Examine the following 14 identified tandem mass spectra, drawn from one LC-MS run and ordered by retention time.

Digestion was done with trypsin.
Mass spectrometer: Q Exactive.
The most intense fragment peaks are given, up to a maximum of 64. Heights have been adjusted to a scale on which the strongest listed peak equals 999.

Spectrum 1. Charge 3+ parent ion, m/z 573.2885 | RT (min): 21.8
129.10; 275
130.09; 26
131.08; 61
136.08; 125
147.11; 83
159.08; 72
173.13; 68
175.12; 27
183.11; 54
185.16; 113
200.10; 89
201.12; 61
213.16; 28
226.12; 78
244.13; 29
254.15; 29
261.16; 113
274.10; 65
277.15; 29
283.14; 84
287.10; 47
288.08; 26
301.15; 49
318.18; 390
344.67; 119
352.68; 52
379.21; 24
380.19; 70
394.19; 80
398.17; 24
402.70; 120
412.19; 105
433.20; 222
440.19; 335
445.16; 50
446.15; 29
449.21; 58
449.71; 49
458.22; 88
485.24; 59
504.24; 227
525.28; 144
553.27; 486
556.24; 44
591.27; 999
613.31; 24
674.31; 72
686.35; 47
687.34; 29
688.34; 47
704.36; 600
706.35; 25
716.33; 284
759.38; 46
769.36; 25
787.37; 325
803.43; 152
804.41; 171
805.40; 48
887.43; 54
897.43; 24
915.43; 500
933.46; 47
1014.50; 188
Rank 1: SSQHIYAQVISADGNK 99%
Annotated peaks: 591.27 -> y6, 704.36 -> y7, 915.43 -> b8, 553.27 -> b5, 318.18 -> y3, 440.19 -> b4, 787.37 -> b7, 716.33 -> b6, 129.10 -> y1-18, 504.24 -> y5, 433.20 -> y4, 1014.50 -> b9, 803.43 -> y8, 525.28 -> a5, 136.08 -> immonium Y, 261.16 -> y2, 185.16 -> VI-28 internal, 412.19 -> a4, 200.10 -> AQ internal, 458.22 -> b8(2+), 147.11 -> y1, 394.19 -> b7(2+), 159.08 -> SA internal, 173.13 -> IS-28 internal, 274.10 -> SAD internal, 201.12 -> IS internal, 131.08 -> y2(2+), 449.21 -> b8-18(2+), 887.43 -> a8, 183.11 -> IS-18 internal, 352.68 -> y7(2+), 301.15 -> y3-17, 449.71 -> b8-17(2+), 688.34 -> a6, 287.10 -> DGN internal, 759.38 -> a7, 277.15 -> IY internal, 244.13 -> y2-17, 213.16 -> VI internal, 130.09 -> y1-17, 769.36 -> b7-18, 897.43 -> b8-18, 379.21 -> QHI internal

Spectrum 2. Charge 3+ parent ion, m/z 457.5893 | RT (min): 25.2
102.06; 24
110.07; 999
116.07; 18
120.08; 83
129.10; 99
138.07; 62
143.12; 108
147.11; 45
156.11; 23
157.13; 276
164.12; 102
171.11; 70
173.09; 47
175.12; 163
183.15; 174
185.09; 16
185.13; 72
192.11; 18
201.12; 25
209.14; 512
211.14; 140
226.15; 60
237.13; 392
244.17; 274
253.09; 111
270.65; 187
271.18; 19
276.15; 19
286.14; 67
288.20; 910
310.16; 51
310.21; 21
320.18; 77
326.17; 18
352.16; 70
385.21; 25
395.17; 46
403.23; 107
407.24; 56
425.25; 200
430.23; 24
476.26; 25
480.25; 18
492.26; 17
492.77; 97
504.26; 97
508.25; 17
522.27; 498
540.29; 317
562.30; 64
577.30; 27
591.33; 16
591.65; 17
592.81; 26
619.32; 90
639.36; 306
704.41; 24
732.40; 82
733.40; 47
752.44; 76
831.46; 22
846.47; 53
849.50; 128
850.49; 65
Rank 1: HVGLDPLVHDIR 99%
Annotated peaks: 110.07 -> immonium H, 288.20 -> y2, 209.14 -> a2, 522.27 -> b5, 237.13 -> b2, 540.29 -> y4, 639.36 -> y5, 425.25 -> y7(2+), 270.65 -> y4(2+), 183.15 -> PL-28 internal, 175.12 -> y1, 211.14 -> PL internal, 849.50 -> y7, 253.09 -> HD internal, 143.12 -> GL-28 internal, 403.23 -> y3, 504.26 -> b5-18, 619.32 -> b6, 732.40 -> b7, 320.18 -> y5(2+), 752.44 -> y6, 352.16 -> VHD internal, 171.11 -> GL internal, 286.14 -> GLD internal, 562.30 -> PLVHD internal, 407.24 -> b4, 310.16 -> b6(2+), 704.41 -> a7, 310.21 -> PLV internal, 271.18 -> y2-17, 276.15 -> b3-18, 326.17 -> LDP internal
Probably co-isolated: ALAEHGIVFGEPK, 3+, precursor 456.58. Ions: 147.11 -> y1, 185.13 -> b2, 244.17 -> y2, 385.21 -> b4, 430.23 -> y4, 577.30 -> y5, 846.47 -> y8

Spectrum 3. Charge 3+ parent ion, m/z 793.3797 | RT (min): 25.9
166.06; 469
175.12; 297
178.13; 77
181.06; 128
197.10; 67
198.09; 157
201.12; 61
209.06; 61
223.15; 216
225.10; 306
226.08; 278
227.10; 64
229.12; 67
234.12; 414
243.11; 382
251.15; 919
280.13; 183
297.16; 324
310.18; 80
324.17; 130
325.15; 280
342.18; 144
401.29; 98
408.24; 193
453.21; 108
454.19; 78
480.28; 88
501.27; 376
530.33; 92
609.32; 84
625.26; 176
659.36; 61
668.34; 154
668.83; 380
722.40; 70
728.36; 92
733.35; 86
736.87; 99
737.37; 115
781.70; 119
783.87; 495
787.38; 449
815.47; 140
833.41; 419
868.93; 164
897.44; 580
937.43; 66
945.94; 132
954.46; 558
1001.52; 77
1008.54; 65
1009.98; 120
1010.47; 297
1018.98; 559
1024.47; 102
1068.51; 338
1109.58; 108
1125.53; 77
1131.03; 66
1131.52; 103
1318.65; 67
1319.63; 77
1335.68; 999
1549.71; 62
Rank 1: QNVENGAVTEGYDADREEIIR 99%
Annotated peaks: 897.44 -> y16(2+), 1018.98 -> y18(2+), 954.46 -> y17(2+), 783.87 -> y13(2+), 787.38 -> precursor-18(3+), 833.41 -> y14(2+), 243.11 -> b2, 668.83 -> y11(2+), 501.27 -> y8(2+), 1068.51 -> y19(2+), 225.10 -> b2-18, 1010.47 -> y18-17(2+), 175.12 -> y1, 325.15 -> b3-17, 226.08 -> b2-17, 408.24 -> y6(2+), 625.26 -> b6-17, 868.93 -> y15(2+), 342.18 -> b3, 815.47 -> y6, 945.94 -> y17-17(2+), 324.17 -> b3-18, 1009.98 -> y18-18(2+), 453.21 -> b4-18, 1024.47 -> b10-18, 401.29 -> y3, 530.33 -> y4, 733.35 -> y12(2+), 454.19 -> b4-17, 1319.63 -> y11-17, 1125.53 -> y20(2+), 229.12 -> VE internal, 1549.71 -> y13-17, 201.12 -> VT internal

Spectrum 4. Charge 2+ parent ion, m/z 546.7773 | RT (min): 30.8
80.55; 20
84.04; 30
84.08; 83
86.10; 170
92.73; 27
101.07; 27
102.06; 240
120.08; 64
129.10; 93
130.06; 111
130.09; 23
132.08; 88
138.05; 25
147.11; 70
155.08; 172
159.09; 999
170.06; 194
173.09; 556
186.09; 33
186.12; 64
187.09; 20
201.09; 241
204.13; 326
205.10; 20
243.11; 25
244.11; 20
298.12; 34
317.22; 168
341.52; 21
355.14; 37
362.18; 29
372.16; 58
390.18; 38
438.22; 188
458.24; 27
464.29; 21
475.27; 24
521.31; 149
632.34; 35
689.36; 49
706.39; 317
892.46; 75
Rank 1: AEWGQGFIGK 99%
Annotated peaks: 159.09 -> immonium W, 173.09 -> a2, 204.13 -> y2, 706.39 -> y7, 201.09 -> b2, 102.06 -> immonium E, 438.22 -> y8-17(2+), 86.10 -> immonium L/I, 317.22 -> y3, 521.31 -> y5, 129.10 -> y1-18, 84.08 -> immonium K-17, 892.46 -> y8, 147.11 -> y1, 120.08 -> immonium F, 186.12 -> y2-18, 372.16 -> WGQ internal, 689.36 -> y7-17, 390.18 -> GQGF internal, 632.34 -> y6-17, 186.09 -> GQ internal, 84.04 -> immonium E-18, 101.07 -> immonium Q, 243.11 -> GQG internal, 130.09 -> y1-17, 464.29 -> y4, 244.11 -> WG internal, 205.10 -> GF internal

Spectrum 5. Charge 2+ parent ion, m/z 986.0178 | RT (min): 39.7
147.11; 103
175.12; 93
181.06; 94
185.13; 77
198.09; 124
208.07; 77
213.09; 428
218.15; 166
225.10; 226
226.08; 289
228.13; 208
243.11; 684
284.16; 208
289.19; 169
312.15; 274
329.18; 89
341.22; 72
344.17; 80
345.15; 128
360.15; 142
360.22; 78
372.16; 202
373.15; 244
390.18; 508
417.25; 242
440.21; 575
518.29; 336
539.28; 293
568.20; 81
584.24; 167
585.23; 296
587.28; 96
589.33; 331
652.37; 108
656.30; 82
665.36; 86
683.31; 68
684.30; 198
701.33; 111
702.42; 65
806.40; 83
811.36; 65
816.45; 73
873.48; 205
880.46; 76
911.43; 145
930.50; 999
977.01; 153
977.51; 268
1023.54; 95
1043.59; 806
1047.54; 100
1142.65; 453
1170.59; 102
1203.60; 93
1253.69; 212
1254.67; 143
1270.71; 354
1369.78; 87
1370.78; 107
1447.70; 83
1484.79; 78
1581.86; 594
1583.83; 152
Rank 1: QNFPDVQVIGGNIATGAAAK 99%
Annotated peaks: 930.50 -> y11, 1043.59 -> y12, 243.11 -> b2, 1581.86 -> y17, 440.21 -> PDVQ internal, 390.18 -> b3, 1142.65 -> y13, 213.09 -> PD internal, 1270.71 -> y14, 518.29 -> y6, 589.33 -> y7, 585.23 -> b5-17, 539.28 -> PDVQV internal, 226.08 -> b2-17, 312.15 -> PDV internal, 977.51 -> precursor-17(2+), 373.15 -> b3-17, 417.25 -> y5, 225.10 -> b2-18, 1253.69 -> y14-17, 228.13 -> VQ internal, 873.48 -> y10, 372.16 -> b3-18, 684.30 -> b6-17, 289.19 -> y3, 584.24 -> b5-18, 218.15 -> y2, 977.01 -> precursor-18(2+), 911.43 -> b8-17, 360.15 -> FPD internal, 701.33 -> b6, 652.37 -> PDVQVI internal, 1370.78 -> y15 isotope, 147.11 -> y1, 1369.78 -> y15, 360.22 -> y4, 185.13 -> IA internal, 816.45 -> y9, 341.22 -> QVI internal, 683.31 -> b6-18, 702.42 -> y8

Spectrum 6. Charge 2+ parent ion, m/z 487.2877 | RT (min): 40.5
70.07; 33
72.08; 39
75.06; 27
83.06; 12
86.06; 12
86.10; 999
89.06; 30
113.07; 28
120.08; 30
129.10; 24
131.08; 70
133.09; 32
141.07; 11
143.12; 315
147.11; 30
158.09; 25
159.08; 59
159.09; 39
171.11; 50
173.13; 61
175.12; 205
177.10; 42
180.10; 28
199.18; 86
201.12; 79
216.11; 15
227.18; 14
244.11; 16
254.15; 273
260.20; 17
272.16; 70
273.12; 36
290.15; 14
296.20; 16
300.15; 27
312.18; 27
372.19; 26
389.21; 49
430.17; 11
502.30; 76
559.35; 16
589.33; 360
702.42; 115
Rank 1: ASLLSLVDR 99%
Annotated peaks: 86.10 -> immonium L/I, 589.33 -> y5, 254.15 -> b3-18, 175.12 -> y1, 702.42 -> y6, 199.18 -> LL-28 internal, 201.12 -> SL internal, 502.30 -> y4, 272.16 -> b3, 131.08 -> a2, 173.13 -> SL-28 internal, 159.08 -> b2, 389.21 -> y3, 72.08 -> immonium V, 273.12 -> y2-17, 372.19 -> y3-17, 158.09 -> y1-17, 227.18 -> LL internal, 290.15 -> y2, 141.07 -> b2-18

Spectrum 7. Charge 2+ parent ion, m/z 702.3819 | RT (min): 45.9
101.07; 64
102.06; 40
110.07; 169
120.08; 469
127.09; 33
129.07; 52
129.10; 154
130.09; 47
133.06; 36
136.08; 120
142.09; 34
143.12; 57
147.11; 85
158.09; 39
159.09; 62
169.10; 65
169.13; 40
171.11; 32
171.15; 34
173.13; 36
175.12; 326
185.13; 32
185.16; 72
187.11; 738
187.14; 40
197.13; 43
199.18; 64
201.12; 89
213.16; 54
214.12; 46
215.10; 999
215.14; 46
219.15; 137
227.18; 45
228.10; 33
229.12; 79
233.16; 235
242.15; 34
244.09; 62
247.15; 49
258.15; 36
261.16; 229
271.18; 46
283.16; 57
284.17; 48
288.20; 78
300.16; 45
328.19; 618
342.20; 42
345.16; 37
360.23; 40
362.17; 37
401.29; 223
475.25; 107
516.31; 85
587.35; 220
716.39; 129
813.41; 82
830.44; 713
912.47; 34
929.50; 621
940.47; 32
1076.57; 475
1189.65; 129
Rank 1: DVLFVNEADIIR 99%
Annotated peaks: 215.10 -> b2, 187.11 -> a2, 830.44 -> y7, 929.50 -> y8, 328.19 -> b3, 1076.57 -> y9, 120.08 -> immonium F, 175.12 -> y1, 233.16 -> LF-28 internal, 261.16 -> LF internal, 401.29 -> y3, 587.35 -> y5, 219.15 -> FV-28 internal, 716.39 -> y6, 1189.65 -> y10, 475.25 -> b4, 201.12 -> DI-28 internal, 516.31 -> y4, 813.41 -> y7-17, 229.12 -> DI internal, 288.20 -> y2, 185.16 -> VL-28 internal, 199.18 -> II-28 internal, 244.09 -> NE internal, 213.16 -> VL internal, 247.15 -> FV internal, 214.12 -> VN internal, 271.18 -> y2-17, 300.16 -> ADI internal, 227.18 -> II internal, 342.20 -> DII internal, 102.06 -> immonium E, 360.23 -> VLF internal, 158.09 -> y1-17, 912.47 -> y8-17

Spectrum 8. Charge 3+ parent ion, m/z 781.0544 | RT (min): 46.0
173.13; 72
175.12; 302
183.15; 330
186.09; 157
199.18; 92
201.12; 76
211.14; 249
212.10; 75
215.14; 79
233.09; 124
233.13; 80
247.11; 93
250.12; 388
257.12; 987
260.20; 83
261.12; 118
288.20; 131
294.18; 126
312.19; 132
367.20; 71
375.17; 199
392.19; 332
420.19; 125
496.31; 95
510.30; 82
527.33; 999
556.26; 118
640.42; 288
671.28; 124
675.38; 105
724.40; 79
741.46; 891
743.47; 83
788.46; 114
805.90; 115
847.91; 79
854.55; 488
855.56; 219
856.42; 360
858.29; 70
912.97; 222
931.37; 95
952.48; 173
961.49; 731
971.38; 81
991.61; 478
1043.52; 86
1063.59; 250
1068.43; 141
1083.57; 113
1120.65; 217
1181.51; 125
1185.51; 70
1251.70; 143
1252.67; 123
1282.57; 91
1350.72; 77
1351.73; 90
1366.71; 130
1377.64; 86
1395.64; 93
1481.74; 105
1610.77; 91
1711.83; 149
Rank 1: AANYPLTEDDMEHLTLPAALR 99%
Annotated peaks: 527.33 -> y5, 257.12 -> b3, 741.46 -> y7, 961.49 -> y17(2+), 854.55 -> y8, 991.61 -> y9, 856.42 -> y15(2+), 392.19 -> a4, 183.15 -> PL-28 internal, 175.12 -> y1, 640.42 -> y6, 211.14 -> PL internal, 912.97 -> y16(2+), 1120.65 -> y10, 375.17 -> NYP internal, 952.48 -> y17-18(2+), 186.09 -> AN internal, 1711.83 -> y15, 1251.70 -> y11, 312.19 -> PLT internal, 288.20 -> y2, 1366.71 -> y12, 294.18 -> PLT-18 internal, 420.19 -> b4, 671.28 -> PLTEDD internal, 261.12 -> YP internal, 556.26 -> PLTED internal, 805.90 -> y14(2+), 1481.74 -> y13, 496.31 -> y9(2+), 1610.77 -> y14, 510.30 -> y5-17, 233.13 -> YP-28 internal, 215.14 -> LT internal, 847.91 -> y15-17(2+)

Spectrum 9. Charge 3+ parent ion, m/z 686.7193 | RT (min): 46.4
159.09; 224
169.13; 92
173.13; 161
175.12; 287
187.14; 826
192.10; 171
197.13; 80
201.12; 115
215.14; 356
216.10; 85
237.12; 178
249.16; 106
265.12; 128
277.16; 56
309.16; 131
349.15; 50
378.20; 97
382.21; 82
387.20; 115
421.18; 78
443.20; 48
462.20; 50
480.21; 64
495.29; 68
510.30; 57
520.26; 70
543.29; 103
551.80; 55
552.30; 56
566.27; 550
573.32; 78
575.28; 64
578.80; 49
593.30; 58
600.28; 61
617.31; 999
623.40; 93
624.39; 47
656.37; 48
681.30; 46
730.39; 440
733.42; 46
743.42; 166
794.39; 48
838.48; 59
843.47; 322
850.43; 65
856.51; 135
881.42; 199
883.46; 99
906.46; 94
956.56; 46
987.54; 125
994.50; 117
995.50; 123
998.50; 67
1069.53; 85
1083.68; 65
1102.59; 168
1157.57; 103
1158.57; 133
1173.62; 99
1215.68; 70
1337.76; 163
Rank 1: YTNTLKPGLNIIIPVMDR 99%
Annotated peaks: 617.31 -> y5, 730.39 -> y6, 843.47 -> y7, 175.12 -> y1, 237.12 -> a2, 1102.59 -> b10, 1337.76 -> y12, 309.16 -> y5(2+), 265.12 -> b2, 543.29 -> b10-17(2+), 382.21 -> PGLN internal, 421.18 -> y3, 520.26 -> y4, 1215.68 -> b11, 495.29 -> PGLNI internal, 480.21 -> b4, 575.28 -> b5-18, 600.28 -> y5-17, 593.30 -> b5, 552.30 -> b10(2+) isotope, 551.80 -> b10(2+), 462.20 -> b4-18, 656.37 -> b12-17(2+), 443.20 -> PVMD internal, 956.56 -> y8, 733.42 -> y13(2+)

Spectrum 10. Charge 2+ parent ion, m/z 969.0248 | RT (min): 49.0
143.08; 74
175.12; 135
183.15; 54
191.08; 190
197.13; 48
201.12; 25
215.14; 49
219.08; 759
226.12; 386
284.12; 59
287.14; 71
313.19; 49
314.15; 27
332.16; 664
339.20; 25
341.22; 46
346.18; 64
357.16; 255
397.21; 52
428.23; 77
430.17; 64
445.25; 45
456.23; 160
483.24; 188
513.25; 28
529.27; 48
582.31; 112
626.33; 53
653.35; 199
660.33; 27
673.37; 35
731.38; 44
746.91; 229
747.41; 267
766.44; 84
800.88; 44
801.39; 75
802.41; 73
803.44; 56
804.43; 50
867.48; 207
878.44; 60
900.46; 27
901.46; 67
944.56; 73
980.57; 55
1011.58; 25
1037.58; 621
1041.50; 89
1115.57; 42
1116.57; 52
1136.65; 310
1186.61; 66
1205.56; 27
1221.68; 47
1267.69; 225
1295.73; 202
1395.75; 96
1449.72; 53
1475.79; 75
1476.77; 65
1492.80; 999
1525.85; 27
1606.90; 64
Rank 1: SMILPQMVGLTIAVHNGR 99%
Annotated peaks: 1492.80 -> y14, 219.08 -> b2, 332.16 -> b3, 1037.58 -> y10, 226.12 -> PQ internal, 1136.65 -> y11, 747.41 -> y14(2+) isotope, 357.16 -> PQM internal, 746.91 -> y14(2+), 1267.69 -> y12, 867.48 -> y8, 653.35 -> y6, 191.08 -> a2, 483.24 -> y4, 456.23 -> PQMV internal, 175.12 -> y1, 582.31 -> y5, 1395.75 -> y13, 766.44 -> y7, 1475.79 -> y14-17, 801.39 -> b7, 346.18 -> y3, 980.57 -> y9, 626.33 -> PQMVGL internal, 215.14 -> LT internal, 197.13 -> LT-18 internal, 445.25 -> b4, 513.25 -> PQMVG internal, 900.46 -> b8, 314.15 -> b3-18, 339.20 -> LPQ internal

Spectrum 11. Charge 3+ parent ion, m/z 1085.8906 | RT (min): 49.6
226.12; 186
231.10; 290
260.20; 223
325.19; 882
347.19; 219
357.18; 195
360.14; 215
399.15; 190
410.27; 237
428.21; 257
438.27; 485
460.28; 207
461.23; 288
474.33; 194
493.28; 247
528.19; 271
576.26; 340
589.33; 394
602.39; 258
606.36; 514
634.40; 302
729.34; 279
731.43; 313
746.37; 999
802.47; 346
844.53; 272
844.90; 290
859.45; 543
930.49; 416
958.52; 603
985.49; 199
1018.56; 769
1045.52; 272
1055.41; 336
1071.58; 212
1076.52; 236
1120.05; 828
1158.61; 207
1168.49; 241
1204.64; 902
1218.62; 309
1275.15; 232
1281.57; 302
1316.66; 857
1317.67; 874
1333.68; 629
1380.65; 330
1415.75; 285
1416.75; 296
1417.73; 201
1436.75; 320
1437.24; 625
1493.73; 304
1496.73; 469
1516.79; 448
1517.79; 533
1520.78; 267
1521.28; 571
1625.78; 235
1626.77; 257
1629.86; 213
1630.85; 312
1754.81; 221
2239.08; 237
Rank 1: SQPAPLNLPVPPHNYESDDIIVIGLDKENA 90%
Annotated peaks: 746.37 -> y7, 325.19 -> PLN internal, 1120.05 -> y20(2+), 1437.24 -> y26(2+) isotope, 958.52 -> y9, 1521.28 -> y28(2+) isotope, 859.45 -> y8, 1517.79 -> b28-18(2+), 606.36 -> PAPLNL internal, 438.27 -> PLNL internal, 576.26 -> y5, 1436.75 -> y26(2+), 634.40 -> PLNLPV internal, 461.23 -> y4, 729.34 -> y7-17, 1520.78 -> y28(2+), 493.28 -> PAPLN internal, 2239.08 -> y20, 1275.15 -> b24-18(2+)

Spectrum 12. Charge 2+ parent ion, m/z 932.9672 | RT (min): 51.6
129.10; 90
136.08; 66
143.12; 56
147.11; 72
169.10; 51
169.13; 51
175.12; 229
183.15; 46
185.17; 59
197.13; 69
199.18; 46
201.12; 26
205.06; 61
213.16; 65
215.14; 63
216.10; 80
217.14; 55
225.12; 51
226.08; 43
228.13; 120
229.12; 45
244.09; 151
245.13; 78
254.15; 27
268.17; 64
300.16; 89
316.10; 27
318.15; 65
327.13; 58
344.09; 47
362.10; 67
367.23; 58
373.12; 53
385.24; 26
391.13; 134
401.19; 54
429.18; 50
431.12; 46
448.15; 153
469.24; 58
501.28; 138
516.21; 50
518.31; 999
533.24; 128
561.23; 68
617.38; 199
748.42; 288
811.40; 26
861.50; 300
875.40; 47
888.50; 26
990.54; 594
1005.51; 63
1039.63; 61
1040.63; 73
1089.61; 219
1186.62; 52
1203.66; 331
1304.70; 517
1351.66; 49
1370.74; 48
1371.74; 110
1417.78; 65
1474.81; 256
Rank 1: NEM[+15.9949]GLTNVEIMVPFVR 99%
Annotated peaks: 518.31 -> y4, 990.54 -> y8, 1304.70 -> y11, 1203.66 -> y10, 861.50 -> y7, 748.42 -> y6, 1474.81 -> y13, 175.12 -> y1, 1089.61 -> y9, 617.38 -> y5, 448.15 -> b4, 244.09 -> b2, 501.28 -> y4-17, 391.13 -> b3, 533.24 -> a5, 216.10 -> a2, 245.13 -> PF internal, 197.13 -> VP internal, 561.23 -> b5, 1417.78 -> y12, 318.15 -> M[+15.9949]GL internal, 215.14 -> LT internal, 205.06 -> M[+15.9949]G internal, 327.13 -> b3-64, 217.14 -> PF-28 internal, 373.12 -> b3-18, 1186.62 -> y10-17, 169.13 -> VP-28 internal, 875.40 -> b8, 431.12 -> b4-17, 229.12 -> VE internal, 226.08 -> b2-18, 201.12 -> VE-28 internal, 811.40 -> b8-64

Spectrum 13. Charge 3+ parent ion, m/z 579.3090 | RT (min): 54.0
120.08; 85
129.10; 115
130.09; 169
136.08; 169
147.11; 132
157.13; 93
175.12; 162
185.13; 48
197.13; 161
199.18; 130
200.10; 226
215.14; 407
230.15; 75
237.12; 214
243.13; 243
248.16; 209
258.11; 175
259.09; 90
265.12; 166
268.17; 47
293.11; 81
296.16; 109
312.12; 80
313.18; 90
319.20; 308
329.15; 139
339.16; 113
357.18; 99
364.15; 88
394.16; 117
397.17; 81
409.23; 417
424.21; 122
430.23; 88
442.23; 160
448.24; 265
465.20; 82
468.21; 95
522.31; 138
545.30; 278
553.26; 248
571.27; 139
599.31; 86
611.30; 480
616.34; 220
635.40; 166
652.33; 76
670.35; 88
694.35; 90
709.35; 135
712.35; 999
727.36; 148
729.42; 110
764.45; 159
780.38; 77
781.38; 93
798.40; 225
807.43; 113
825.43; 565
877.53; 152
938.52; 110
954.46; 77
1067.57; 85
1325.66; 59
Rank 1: ELAQEVGALLTYEATK 99%
Annotated peaks: 712.35 -> y6, 825.43 -> y7, 611.30 -> y5, 215.14 -> a2, 319.20 -> y3, 448.24 -> y4, 553.26 -> b5-18, 243.13 -> b2, 200.10 -> AQ internal, 798.40 -> b8, 237.12 -> TY-28 internal, 248.16 -> y2, 258.11 -> QE internal, 136.08 -> immonium Y, 130.09 -> y1-17, 265.12 -> TY internal, 442.23 -> b4, 727.36 -> b7, 571.27 -> b5, 329.15 -> AQE internal, 709.35 -> b7-18, 147.11 -> y1, 424.21 -> b4-18, 394.16 -> TYE internal, 129.10 -> y1-18, 807.43 -> y7-18, 339.16 -> QEV-18 internal, 938.52 -> y8, 296.16 -> b3-18, 357.18 -> QEV internal, 157.13 -> LA-28 internal, 364.15 -> YEA internal, 430.23 -> y4-18, 465.20 -> TYEA internal, 293.11 -> YE internal, 780.38 -> b8-18, 652.33 -> b6-18, 230.15 -> y2-18, 185.13 -> LA internal

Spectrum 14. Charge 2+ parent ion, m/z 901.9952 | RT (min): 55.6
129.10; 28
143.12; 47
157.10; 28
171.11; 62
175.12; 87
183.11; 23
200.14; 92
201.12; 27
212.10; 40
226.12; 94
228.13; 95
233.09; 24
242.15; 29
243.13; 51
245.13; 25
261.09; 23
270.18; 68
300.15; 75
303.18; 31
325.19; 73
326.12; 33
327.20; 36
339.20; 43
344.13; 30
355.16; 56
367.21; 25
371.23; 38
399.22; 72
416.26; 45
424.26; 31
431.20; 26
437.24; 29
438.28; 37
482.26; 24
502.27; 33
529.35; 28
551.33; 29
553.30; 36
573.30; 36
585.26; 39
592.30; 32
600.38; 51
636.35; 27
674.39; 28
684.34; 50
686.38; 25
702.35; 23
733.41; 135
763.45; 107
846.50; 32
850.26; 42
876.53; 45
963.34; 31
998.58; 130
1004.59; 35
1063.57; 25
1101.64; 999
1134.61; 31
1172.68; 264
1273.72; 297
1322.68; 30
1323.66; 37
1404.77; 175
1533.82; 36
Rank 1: VGLEMTAPQIYALLQR 99%
Annotated peaks: 1101.64 -> y9, 1273.72 -> y11, 1172.68 -> y10, 1404.77 -> y12, 763.45 -> y6, 226.12 -> PQ internal, 175.12 -> y1, 300.15 -> GLE internal, 399.22 -> b4, 270.18 -> b3, 171.11 -> GL internal, 243.13 -> LE internal, 600.38 -> y5, 684.34 -> b7-18, 143.12 -> GL-28 internal, 416.26 -> y3, 876.53 -> y7, 339.20 -> PQI internal, 371.23 -> a4, 573.30 -> PQIYA internal, 1533.82 -> y13, 1004.59 -> y8, 303.18 -> y2, 242.15 -> QI internal, 551.33 -> y9(2+), 129.10 -> a2, 157.10 -> b2, 529.35 -> y4, 431.20 -> GLEM internal, 686.38 -> PQIYAL internal, 233.09 -> MT internal, 261.09 -> EM internal, 702.35 -> b7